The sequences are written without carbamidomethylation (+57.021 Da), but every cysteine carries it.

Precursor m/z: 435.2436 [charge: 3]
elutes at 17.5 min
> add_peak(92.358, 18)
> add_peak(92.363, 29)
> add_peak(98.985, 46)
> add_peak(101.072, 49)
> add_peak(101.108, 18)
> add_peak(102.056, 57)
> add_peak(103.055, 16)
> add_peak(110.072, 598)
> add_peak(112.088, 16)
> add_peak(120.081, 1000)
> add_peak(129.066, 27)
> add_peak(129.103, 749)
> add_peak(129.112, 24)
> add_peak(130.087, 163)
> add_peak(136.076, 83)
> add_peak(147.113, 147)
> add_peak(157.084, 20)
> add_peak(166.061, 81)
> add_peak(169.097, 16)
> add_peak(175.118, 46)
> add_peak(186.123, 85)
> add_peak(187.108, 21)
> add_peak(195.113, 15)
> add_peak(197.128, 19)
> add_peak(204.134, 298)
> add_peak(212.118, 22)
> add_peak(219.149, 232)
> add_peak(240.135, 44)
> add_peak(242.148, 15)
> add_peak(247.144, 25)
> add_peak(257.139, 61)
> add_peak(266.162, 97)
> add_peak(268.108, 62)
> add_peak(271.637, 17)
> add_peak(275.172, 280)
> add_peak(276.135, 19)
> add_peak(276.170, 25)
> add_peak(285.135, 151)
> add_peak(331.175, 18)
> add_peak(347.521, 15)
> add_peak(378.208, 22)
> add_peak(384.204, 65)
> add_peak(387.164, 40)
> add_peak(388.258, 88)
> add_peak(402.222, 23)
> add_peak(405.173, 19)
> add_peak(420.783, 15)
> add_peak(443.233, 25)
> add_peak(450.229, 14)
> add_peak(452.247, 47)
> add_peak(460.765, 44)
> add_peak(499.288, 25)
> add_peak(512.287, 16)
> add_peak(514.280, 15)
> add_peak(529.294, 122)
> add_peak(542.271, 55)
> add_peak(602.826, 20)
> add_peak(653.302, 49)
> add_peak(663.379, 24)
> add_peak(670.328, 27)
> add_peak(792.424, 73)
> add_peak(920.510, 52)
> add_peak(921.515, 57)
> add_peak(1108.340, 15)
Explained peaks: [(147.113, "y1 +K"), (204.134, "y2 +G"), (275.172, "y3 +A"), (388.258, "y4 +I"), (663.379, "y6 +FQ"), (792.424, "y7 +E"), (920.510, "y8 +K"), (460.765, "y8^2"), (529.294, "y9^2 +H"), (602.826, "y10^2 +F"), (402.222, "y10^3"), (247.144, "b2 +VF"), (384.204, "b3 +H"), (129.103, "y1-H2O"), (130.087, "y1-NH3"), (186.123, "y2-H2O"), (187.108, "y2-NH3"), (499.288, "y5-NH3"), (452.247, "y8-NH3^2"), (450.229, "b7-NH3^2"), (219.149, "a2"), (129.066, "AG internal"), (242.148, "QI internal"), (257.139, "FH-CO internal"), (266.162, "HK internal"), (276.135, "FQ internal"), (285.135, "FH internal"), (542.271, "FHKE internal"), (101.072, "Q immonium"), (101.108, "K immonium"), (102.056, "E immonium"), (110.072, "H immonium"), (120.081, "F immonium"), (921.515, "y8 13C")]
Possible sequences: {"VFHKEFQIAGK": "firm"}
PTMs: none
Calculated monoisotopic mass: 1302.7085 Da
Backbone bonds with an ion: 9 of 10
Taxon: Salmo salar

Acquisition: The sample was sourced from Salmo salar. Skin mucus soluble protein (20 µg in PBS, pH 8 with ammonium bicarbonate) digested with trypsin overnight; nanoLC (Ultimate 3000) coupled to Q Exactive LC-MS/MS; MaxQuant label-free (MaxLFQ) quantification against salmon proteome. The sample: material: skin mucus; time: 7 weeks of feeding. The peptides come from proteins digested with trypsin. Instrument: Q Exactive, HCD.